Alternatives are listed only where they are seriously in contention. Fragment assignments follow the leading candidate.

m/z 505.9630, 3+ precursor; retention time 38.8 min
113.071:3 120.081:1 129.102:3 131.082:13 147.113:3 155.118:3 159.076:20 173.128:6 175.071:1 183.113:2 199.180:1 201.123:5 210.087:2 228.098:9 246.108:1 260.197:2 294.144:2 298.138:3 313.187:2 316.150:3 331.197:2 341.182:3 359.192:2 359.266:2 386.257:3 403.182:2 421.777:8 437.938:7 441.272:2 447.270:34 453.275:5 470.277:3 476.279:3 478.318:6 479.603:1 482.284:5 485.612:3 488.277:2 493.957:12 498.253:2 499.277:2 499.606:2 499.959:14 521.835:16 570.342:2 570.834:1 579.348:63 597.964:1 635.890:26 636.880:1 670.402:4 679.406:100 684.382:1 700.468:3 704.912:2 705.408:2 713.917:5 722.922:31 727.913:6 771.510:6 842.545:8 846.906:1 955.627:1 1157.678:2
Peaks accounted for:
ion	m/z
y1	147.11
y2	260.20
y3	359.27
y6	700.47
y7	771.51
y7^2	386.26
y8	842.55
y8^2	421.78
y9	955.63
y9^2	478.32
y10^2	521.84
y11	1157.68
y11^2	579.35
y12^2	635.89
y13^2	679.41
y13^3	453.28
y14^2	722.92
y14^3	482.28
b2	159.08
b3	246.11
b4	359.19
y1-H2O	129.10
y11-H2O^2	570.34
y11-NH3^2	570.83
y13-H2O^2	670.40
y14-H2O^2	713.92
b3-H2O	228.10
b4-H2O	341.18
a2	131.08
a4	331.20
prec-H2O^3	499.96
int. SL-CO	173.13
int. SS	175.07
int. SL-H2O	183.11
int. SL	201.12
int. SLD-H2O	298.14
int. SLD	316.15
int. SSLD	403.18
Proposed peptide: ASSLDSLAANVKVIK (very strong, 99%)
Mods: none | Elemental formula: C66H118N18O22 | Monoisotopic mass: 1514.8668 Da | Mass error: +0.2 ppm | Explained intensity: 79% | Bond coverage: 12 of 14 | Neutral mass: 1514.867 Da

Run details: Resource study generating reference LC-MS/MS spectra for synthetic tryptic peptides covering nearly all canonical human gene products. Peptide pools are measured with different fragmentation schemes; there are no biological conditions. Conditions of this sample: run type: standard. Fragmentation used: HCD. Sample: chemically synthesised peptides.